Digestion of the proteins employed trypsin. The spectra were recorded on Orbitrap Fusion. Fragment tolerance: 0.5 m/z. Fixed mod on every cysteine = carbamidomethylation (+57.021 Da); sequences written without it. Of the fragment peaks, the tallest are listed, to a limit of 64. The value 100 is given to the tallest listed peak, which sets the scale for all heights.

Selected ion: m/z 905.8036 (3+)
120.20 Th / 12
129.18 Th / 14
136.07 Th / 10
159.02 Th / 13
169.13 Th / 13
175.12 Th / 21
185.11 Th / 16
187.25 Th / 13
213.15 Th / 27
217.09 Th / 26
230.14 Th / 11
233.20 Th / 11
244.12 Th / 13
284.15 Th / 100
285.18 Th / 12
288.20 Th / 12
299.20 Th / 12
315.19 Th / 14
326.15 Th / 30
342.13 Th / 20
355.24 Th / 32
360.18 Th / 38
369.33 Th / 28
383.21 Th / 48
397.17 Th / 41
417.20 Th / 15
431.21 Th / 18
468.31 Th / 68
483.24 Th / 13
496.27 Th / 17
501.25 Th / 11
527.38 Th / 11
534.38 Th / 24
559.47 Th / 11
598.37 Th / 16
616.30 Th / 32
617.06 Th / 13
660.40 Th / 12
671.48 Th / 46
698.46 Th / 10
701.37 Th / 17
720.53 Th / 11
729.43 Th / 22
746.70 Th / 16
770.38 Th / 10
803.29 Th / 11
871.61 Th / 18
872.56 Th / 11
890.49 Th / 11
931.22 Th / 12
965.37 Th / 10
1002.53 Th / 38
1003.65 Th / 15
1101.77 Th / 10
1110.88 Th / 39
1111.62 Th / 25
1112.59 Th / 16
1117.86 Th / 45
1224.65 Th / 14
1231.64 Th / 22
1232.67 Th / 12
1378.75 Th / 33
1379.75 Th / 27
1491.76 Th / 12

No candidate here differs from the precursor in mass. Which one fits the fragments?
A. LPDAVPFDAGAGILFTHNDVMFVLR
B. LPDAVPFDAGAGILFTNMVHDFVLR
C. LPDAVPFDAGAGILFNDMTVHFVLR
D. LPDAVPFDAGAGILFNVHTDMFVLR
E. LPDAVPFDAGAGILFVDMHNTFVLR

Answer: C, LPDAVPFDAGAGILFNDMTVHFVLR.

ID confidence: 0.99
Ion assignments: 175.12 [y1] | 288.20 [y2] | 534.38 [y4] | 671.48 [y5] | 770.38 [y6] | 871.61 [y7] | 1002.53 [y8] | 559.47 [y9^2] | 1231.64 [y10] | 616.30 [y10^2] | 1378.75 [y11] | 1491.76 [y12] | 746.70 [y12^2] | 803.29 [y13^2] | 931.22 [y17^2] | 1110.88 [y20^2] | 326.15 [b3] | 397.17 [b4] | 496.27 [b5] | 1111.62 [b12] | 1224.65 [b13] | 369.33 [y3-H2O] | 1101.77 [y20-H2O^2] | 660.40 [b14-H2O^2] | 468.31 [a5] | 120.20 [immonium F] | 872.56 [y7 M+1] | 1003.65 [y8 M+1] | 1112.59 [b12 M+1] | 1232.67 [y10 M+1] | 1379.75 [y11 M+1]